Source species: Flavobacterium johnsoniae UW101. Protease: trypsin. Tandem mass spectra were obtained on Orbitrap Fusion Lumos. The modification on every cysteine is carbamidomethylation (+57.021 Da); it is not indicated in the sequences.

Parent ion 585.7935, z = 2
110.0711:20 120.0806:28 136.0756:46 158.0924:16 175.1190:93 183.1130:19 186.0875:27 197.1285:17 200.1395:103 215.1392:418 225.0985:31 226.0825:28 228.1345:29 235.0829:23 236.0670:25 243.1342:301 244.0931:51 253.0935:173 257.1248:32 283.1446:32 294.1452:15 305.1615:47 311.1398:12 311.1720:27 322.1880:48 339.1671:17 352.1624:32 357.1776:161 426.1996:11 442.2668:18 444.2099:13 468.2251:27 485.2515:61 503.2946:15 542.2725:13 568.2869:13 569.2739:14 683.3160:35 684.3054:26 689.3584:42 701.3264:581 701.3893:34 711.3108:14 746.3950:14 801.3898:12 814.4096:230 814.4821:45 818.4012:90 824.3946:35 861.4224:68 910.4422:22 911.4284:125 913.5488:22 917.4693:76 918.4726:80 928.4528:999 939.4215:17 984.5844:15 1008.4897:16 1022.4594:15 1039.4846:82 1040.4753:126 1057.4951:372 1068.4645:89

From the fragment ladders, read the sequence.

The precursor ion at m/z 585.7935 carries charge 2+, so its neutral mass is 1169.572 Da.

y ladder from the C-terminus, baseline water + proton = 19.018:
y1 175.1190: +156.1012 = R
y2 322.1880: +147.0690 = F
y3 485.2515: +163.0635 = Y
y5 701.3264: +216.0749 = a gap that could be D + T, or E + S
y6 814.4096: +113.0832 = L/I
y7 928.4528: +114.0432 = N
y8 1057.4951: +129.0423 = E
How far from the last y ion to MH+? 113.08 = L/I

From a start of one proton (1.007), the b ions read from the N-terminal end:
b2 243.1342: +242.1269 = a gap that could be E + L/I, or K + N
b3 357.1776: +114.0434 = N

What the steps support is LENL<gap 216.0749>YFR; they leave the rest open. Leu and Ile weigh the same, so both are written L.

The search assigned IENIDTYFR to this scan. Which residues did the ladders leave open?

DT accounts for the 216.0749 gap (calc. 216.075).
Peptide mass: 1169.572 Da (calculated).

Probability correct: 0.99
Matched peaks:
immonium F	120.0806
immonium Y	136.0756
y1-NH3	158.0924
y1	175.1190
internal NI-CO	200.1395
a2	215.1392
internal EN-H2O	226.0825
internal NI	228.1345
b2	243.1342
internal EN	244.0931
internal YF-CO	283.1446
y2-NH3	305.1615
internal YF	311.1398
y2	322.1880
b3-H2O	339.1671
b3	357.1776
internal NIDT	444.2099
y3-NH3	468.2251
y3	485.2515
y4-H2O	568.2869
y4-NH3	569.2739
y5-H2O	683.3160
y5-NH3	684.3054
y5	701.3264
y6	814.4096
y7-H2O	910.4422
y7-NH3	911.4284
y7	928.4528
y8-H2O	1039.4846
y8-NH3	1040.4753
y8	1057.4951
Apparently also in the isolation window: ANAVLNALVER, 2+, precursor 585.33. Ions: b2 186.0875, b3 257.1248, y7 814.4821, y8 913.5488, y9 984.5844